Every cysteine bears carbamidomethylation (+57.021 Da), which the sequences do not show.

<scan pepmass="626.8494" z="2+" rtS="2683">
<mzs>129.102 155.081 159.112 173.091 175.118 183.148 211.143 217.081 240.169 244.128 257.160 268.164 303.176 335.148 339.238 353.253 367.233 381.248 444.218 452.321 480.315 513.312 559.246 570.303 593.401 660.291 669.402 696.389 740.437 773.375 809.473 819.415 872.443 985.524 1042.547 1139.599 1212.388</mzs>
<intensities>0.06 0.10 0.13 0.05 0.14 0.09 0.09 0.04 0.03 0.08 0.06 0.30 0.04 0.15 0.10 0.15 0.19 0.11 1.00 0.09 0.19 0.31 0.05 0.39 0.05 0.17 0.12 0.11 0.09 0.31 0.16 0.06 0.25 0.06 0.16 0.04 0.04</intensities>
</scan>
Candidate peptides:
1. IPGLVLTDPGDR, secure, 99%
Modifications: none
Molecular formula: C55H93N15O18
Monoisotopic mass: 1251.6823 Da
Precursor mass error: +1.6 ppm
Matched intensity: 75%
Backbone bonds with an ion: 9 of 11
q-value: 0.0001
From protein: Alpha/beta hydrolase family protein (MSMEI_1530, I7FGM4)
Location: 166-177
Protein's organism: Mycolicibacterium smegmatis
Precursor neutral mass: 1251.684 Da
Ions assigned: 444.218 is y4 | 570.303 is y11 2+ | 773.375 is y7 | 268.164 is b3 | 872.443 is y8 | 367.233 is internal PGLV | 480.315 is b5 | 660.291 is y6 | 809.473 is b8 | 1042.547 is y10 | 353.253 is a4 | 175.118 is y1 | 381.248 is b4 | 155.081 is internal PG | 452.321 is a5 | 183.148 is a2 | 211.143 is b2 | 985.524 is y9 | 559.246 is y5 | 593.401 is b6 | 1139.599 is y11 | 217.081 is internal TD | 240.169 is a3

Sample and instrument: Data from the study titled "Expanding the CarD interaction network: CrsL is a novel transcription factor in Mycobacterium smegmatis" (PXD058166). Taxonomy: Mycolicibacterium smegmatis. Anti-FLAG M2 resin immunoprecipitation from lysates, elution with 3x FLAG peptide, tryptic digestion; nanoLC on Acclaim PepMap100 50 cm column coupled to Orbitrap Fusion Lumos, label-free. Enzyme used for proteolysis: trypsin. Mass spectrometer Orbitrap Fusion Lumos, fragmentation HCD.